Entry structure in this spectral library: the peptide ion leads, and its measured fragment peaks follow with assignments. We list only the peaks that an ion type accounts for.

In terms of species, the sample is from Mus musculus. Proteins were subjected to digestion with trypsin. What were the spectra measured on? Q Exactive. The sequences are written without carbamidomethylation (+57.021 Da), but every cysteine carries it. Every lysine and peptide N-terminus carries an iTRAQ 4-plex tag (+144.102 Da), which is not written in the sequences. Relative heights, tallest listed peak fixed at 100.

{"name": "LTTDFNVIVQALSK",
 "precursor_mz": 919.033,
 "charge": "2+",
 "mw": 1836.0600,
 "peaks": {"120.0810": [28, "F immonium"], "145.1080": [59, "intact tag"], "201.1230": [8, "LS internal"], "228.1340": [12, "VQ internal"], "230.1990": [12, "a1"], "258.1930": [27, "b1"], "262.1190": [14, "FN internal"], "291.2140": [63, "y1"], "299.1710": [8, "VQA internal"], "359.2420": [13, "b2"], "361.1870": [10, "FNV internal"], "377.1460": [9, "DFN internal"], "378.2470": [82, "y2"], "442.2770": [11, "b3-18"], "491.3310": [32, "y3"], "557.3040": [10, "b4-18"], "562.3690": [38, "y4"], "575.3160": [100, "b4"], "672.4160": [9, "y5-18"], "673.4020": [18, "y5-17"], "690.4270": [17, "y5"], "722.3820": [22, "b5"], "789.4960": [30, "y6"], "808.4370": [9, "a6"], "836.4270": [70, "b6"], "902.5780": [13, "y7"], "935.4950": [47, "b7"], "1048.5800": [11, "b8"]}}
Estimated confidence: firm, 99%

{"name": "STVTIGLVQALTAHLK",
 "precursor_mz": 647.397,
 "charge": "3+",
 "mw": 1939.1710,
 "peaks": {"101.0710": [7, "Q immonium"], "110.0710": [20, "H immonium"], "145.1080": [13, "intact tag"], "215.1390": [7, "TI internal"], "228.1340": [16, "VQ internal"], "271.1820": [19, "y3^2+"], "291.2140": [62, "y1"], "310.1510": [9, "TAH internal"], "333.1900": [10, "b2"], "404.2980": [54, "y2"], "432.2570": [19, "b3"], "515.2950": [31, "b4-18"], "533.3030": [28, "b4"], "541.3580": [43, "y3"], "612.3960": [26, "y4"], "628.3800": [21, "b5-18"], "703.4110": [100, "b6"], "713.4440": [33, "y5"], "816.4930": [64, "b7"], "826.5240": [25, "y6"], "897.5600": [29, "y7"], "915.5660": [12, "b8"], "1008.5980": [14, "y8-17"], "1025.6230": [14, "y8"]}}
Estimated confidence: firm, 99%

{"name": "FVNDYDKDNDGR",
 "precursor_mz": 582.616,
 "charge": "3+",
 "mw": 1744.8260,
 "peaks": {"120.0810": [9, "F immonium"], "136.0760": [8, "Y immonium"], "145.1080": [19, "intact tag"], "158.0920": [10, "y1-17"], "175.1190": [16, "y1"], "215.1140": [7, "y2-17"], "232.1400": [100, "y2"], "264.1830": [6, "a1"], "292.1780": [16, "b1"], "347.1670": [5, "y3"], "388.2310": [5, "DK internal"], "391.2460": [4, "b2"], "424.7210": [31, "y6^2+"], "461.2100": [19, "y4"], "505.2890": [6, "b3"], "563.7660": [21, "y8^2+"], "576.2380": [6, "y5"], "617.3020": [12, "DKDN internal"], "620.3170": [18, "b4"], "678.3020": [9, "y10^2+"], "727.8360": [11, "y11^2+"], "757.8550": [4, "b10^2+"], "848.4360": [5, "y6"], "898.4080": [4, "b6"]}}
Estimated confidence: firm, 99%